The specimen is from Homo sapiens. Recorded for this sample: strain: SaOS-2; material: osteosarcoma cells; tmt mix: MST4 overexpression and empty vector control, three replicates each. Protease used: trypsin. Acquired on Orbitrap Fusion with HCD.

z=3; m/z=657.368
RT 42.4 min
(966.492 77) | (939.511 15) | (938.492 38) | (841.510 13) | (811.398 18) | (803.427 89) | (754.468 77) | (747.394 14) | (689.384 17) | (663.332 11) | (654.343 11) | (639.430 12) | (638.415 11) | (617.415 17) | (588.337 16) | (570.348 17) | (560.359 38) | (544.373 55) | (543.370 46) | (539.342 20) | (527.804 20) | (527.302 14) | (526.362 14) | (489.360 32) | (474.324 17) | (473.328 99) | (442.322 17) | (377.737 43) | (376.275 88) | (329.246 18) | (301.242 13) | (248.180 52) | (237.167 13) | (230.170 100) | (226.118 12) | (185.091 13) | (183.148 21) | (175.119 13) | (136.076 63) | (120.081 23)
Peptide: [+229.1629]-MLNTNYHLPPSPK[+229.1629], 99%
Elemental formula: C84[13C]8H146N20[15N]2O23S | Monoisotopic mass: 1969.0861 Da | Explained intensity: 60% | Backbone bonds with an ion: 8 of 12 | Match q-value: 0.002 | Protein: ATP synthase F(0) complex subunit 8 (MT-ATP8, P03928) | Observed mass: 1969.082 Da | Residues the ladder does not order: M1-N3, H7-L8
Fragment ions:
* 376.275 = y1
* 473.328 = y2
* 237.167 = y2 2+
* 560.359 = y3
* 754.468 = y5
* 377.737 = y5 2+
* 588.337 = b3
* 689.384 = b4
* 803.427 = b5
* 966.492 = b6
* 938.492 = a6
* 185.091 = int. PS
* 136.076 = Y immonium
* 230.170 = tag ion